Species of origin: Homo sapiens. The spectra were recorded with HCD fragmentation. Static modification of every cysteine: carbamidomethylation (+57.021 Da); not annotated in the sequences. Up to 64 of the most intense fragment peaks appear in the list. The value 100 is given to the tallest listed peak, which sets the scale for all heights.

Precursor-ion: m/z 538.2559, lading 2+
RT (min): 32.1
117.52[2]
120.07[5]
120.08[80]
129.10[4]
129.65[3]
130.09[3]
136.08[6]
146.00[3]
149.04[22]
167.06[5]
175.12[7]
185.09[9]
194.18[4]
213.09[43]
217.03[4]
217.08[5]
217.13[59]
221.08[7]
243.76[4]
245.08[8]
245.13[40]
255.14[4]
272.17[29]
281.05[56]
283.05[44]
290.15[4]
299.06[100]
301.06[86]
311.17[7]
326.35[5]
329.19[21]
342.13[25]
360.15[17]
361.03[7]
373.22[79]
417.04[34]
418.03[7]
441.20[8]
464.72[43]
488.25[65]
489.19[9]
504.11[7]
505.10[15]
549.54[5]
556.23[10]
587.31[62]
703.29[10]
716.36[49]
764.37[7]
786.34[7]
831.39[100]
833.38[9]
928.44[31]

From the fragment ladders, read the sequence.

At charge 2+, a precursor m/z of 538.2559 gives a neutral mass of 1074.497 Da.

We read the y series from the C-terminus, starting from water plus a proton (19.018):
y1 175.12: +156.10 = R
y2 272.17: +97.05 = P
y3 373.22: +101.05 = T
y4 488.25: +115.03 = D
y5 587.31: +99.06 = V
y6 716.36: +129.05 = E
y7 831.39: +115.03 = D
y8 928.44: +97.05 = P
Intact peptide (MH+) less the final y ion: 147.06 = F

Here is the b series, read from the N-terminus and starting from a proton (1.007):
b2 245.13: +244.12 = a gap consistent with F + P, or L/I + M
b3 360.15: +115.02 = D
b4 489.19: +129.04 = E
b6 703.29: +214.10 = a gap consistent with D + V
End of the b ladder to MH+ - H2O: 354.20 = a gap (residues unknown)

The assignment is FPDEVDTPR, and calculation gives its mass as 1074.498 Da.

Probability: 99%
Assigned peaks: 175.12 (y1), 272.17 (y2), 373.22 (y3), 488.25 (y4), 587.31 (y5), 716.36 (y6), 831.39 (y7), 928.44 (y8), 464.72 (y8^2), 245.13 (b2), 360.15 (b3), 489.19 (b4), 703.29 (b6), 255.14 (y2-NH3), 217.13 (a2), 185.09 (int. PD-CO), 213.09 (int. PD), 217.08 (int. DT), 245.08 (int. DE), 342.13 (int. PDE), 441.20 (int. PDEV), 556.23 (int. PDEVD), 120.08 (imm(F))